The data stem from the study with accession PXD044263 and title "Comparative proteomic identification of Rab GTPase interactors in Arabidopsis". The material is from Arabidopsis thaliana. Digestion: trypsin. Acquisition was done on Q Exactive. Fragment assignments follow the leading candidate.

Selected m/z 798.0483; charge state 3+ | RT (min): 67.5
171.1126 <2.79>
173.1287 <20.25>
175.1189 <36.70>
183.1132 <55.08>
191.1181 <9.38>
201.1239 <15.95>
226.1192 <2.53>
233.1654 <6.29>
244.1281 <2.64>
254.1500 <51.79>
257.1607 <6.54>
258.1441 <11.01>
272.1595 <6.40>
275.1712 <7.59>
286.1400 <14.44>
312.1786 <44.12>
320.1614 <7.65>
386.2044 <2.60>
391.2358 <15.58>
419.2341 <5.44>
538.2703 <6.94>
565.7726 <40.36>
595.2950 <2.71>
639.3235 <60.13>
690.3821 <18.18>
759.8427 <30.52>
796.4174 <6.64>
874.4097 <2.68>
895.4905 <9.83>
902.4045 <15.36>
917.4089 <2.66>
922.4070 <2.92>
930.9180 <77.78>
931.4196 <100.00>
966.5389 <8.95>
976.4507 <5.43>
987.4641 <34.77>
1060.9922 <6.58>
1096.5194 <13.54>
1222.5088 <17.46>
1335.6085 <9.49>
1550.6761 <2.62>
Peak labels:
ion	m/z
internal IG	171.11
a2	173.13
y1	175.12
b2-18	183.11
b2	201.12
b3-18	254.15
b3	272.16
internal GLD	286.14
y2	312.18
y5^2	320.16
a4	391.24
b4	419.23
y4	538.27
y9^2	565.77
y5	639.32
y12^2	759.84
y15^2	902.40
y7	917.41
y16-17^2	922.41
y16^2	930.92
y16^2 iso1	931.42
b18^2	976.45
y17^2	987.46
y18^2	1060.99
y19^2	1096.52
Ranked matches:
* VTAFIGGLDLC(cam)DGRYDTPEHR | 0.99
Modifications: carbamidomethylation on C11; Monoisotopic mass: 2391.1277 Da; Precursor mass error: -2.0 ppm; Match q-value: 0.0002; Residues the ladder does not order: V1-T2, G7-D9, L10-D12, G13-R14, Y15-D16